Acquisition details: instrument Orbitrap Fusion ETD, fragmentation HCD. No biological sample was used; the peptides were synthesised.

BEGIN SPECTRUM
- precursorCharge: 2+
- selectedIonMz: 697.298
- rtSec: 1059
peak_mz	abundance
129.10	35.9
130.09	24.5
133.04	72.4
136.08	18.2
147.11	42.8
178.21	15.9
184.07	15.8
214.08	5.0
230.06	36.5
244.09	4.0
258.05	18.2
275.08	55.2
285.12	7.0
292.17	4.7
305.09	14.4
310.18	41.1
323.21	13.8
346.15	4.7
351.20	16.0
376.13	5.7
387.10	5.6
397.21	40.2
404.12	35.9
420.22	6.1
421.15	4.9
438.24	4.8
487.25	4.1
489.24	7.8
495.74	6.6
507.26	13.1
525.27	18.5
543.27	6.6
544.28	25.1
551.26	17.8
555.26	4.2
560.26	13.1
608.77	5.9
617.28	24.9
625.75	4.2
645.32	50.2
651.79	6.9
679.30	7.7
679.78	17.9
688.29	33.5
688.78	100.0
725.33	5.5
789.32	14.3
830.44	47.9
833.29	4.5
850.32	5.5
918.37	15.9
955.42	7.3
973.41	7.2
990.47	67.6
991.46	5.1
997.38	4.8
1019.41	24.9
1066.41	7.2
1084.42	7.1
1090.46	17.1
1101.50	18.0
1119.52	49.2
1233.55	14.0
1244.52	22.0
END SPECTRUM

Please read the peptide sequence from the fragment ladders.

In neutral form, the 2+ precursor at m/z 697.298 has a mass of 1392.581 Da.

y series, reading in from the C-terminus, initial value water plus a proton (19.018):
y1 147.11: +128.09 = K
y2 310.18: +163.07 = Y
y3 397.21: +87.03 = S
y4 544.28: +147.07 = F
y5 645.32: +101.04 = T
y7 830.44: +185.12 = maybe G + K; order not shown
y8 990.47: +160.03 = C(+57.02)
y9 1119.52: +129.05 = E
y10 1233.55: +114.03 = N
End of the y ladder to MH+: 160.04 = C(+57.02)

In the b series, reading runs from the N-terminus and begins at a proton (1.007):
b2 275.08: +274.07 = maybe C(+57.02) + N; order not shown
b3 404.12: +129.04 = E
b(n) 850.32: +446.20 = residues left unassigned
b(n) 997.38: +147.06 = F
b(n) 1084.42: +87.04 = S
MH+ less water exceeds the last b ion by 291.16, corresponding to maybe K + Y; order not shown

What the steps support is C[Carbamidomethyl]NEC[Carbamidomethyl]{185.12}TFSYK; they leave the rest open.

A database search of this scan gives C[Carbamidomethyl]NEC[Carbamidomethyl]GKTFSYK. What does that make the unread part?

- GK: calculated 185.116, observed 185.12
Calculated mass 1392.580 Da; observed 1392.581 Da.

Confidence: 0.99
Peak identities: 688.78 = p-NH3++, 133.04 = a1+, 990.47 = y8+, 275.08 = b2+, 645.32 = y5+, 1119.52 = y9+, 830.44 = y7+, 147.11 = y1+, 310.18 = y2+, 397.21 = y3+, 404.12 = b3+, 129.10 = y1-H2O+, 688.29 = p-H2O++, 544.28 = y4+, 617.28 = y10++, 130.09 = y1-NH3+, 136.08 = imm(Y), 258.05 = b2-NH3+, 1101.50 = y9-H2O+, 551.26 = y9-H2O++, 1233.55 = y10+, 560.26 = y9++, 1066.41 = b9-H2O+, 1084.42 = b9+, 495.74 = y8++, 608.77 = y10-NH3++, 376.13 = a3+, 387.10 = b3-NH3+, 850.32 = b7+, 991.46 = y8+ isotope, 997.38 = b8+, 346.15 = int. C[Carbamidomethyl]GK, 292.17 = y2-H2O+, 833.29 = b7-NH3+, 244.09 = int. NE